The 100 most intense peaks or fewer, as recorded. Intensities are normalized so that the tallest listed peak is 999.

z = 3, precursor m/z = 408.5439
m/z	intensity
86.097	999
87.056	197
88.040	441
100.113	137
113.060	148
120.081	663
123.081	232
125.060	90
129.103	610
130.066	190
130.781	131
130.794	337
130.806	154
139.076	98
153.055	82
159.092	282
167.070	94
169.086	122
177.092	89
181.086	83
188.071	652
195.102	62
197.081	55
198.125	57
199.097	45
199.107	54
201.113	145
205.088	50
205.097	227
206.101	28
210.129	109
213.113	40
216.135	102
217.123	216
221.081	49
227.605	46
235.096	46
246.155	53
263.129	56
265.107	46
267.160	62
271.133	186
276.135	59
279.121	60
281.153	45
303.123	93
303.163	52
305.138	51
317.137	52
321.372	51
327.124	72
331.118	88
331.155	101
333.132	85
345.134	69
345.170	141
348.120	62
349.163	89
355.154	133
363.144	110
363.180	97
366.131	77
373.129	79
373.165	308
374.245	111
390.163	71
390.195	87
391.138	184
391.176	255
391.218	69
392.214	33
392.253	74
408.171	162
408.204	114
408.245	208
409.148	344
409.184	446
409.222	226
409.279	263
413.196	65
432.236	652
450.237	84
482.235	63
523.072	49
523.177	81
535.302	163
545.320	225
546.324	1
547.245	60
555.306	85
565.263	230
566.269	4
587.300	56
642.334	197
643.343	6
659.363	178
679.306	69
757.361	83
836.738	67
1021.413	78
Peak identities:
Imm-L/I	86.097
Imm-N	87.056
Imm-D	88.040
Imm-F	120.081
Imm-W	159.092
b2-H2O+	198.125
b2-NH3+	199.107
y1+	205.097
y1+ M+1	206.101
b2+	216.135
y2+	276.135
b3+	303.163
b6-H2O++	331.155
y3+	432.236
b4+	450.237
y4+	545.320
y4+ M+1	546.324
b5+	565.263
b5+ M+1	566.269
y5-NH3+	642.334
y5-NH3+ M+1	643.343
y5+	659.363
b6+	679.306
y6-NH3+	757.361
Sequence: KSSFDNIRAW, 99%
Calculated mass: 1222.6095 Da
Precursor error: +0.3 ppm
Intensity explained: 34%
Backbone bonds with an ion: 8 of 9
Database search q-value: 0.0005
Source protein: Ras-related protein Rab-37 (RAB37, Q96AX2)
Position in protein: 115-124
Taxon: Homo sapiens
Precursor neutral mass: 1222.610 Da

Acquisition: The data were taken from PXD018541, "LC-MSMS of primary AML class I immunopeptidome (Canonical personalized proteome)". Origin (species): Homo sapiens. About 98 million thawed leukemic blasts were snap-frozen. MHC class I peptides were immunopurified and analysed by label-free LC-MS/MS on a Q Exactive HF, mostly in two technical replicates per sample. Sample details: material: leukemic blasts; clinical group: acute myeloid leukemia; extract: MHC class I peptides. Enzyme field: none; sample not digested. The measurements were made on Q Exactive HF.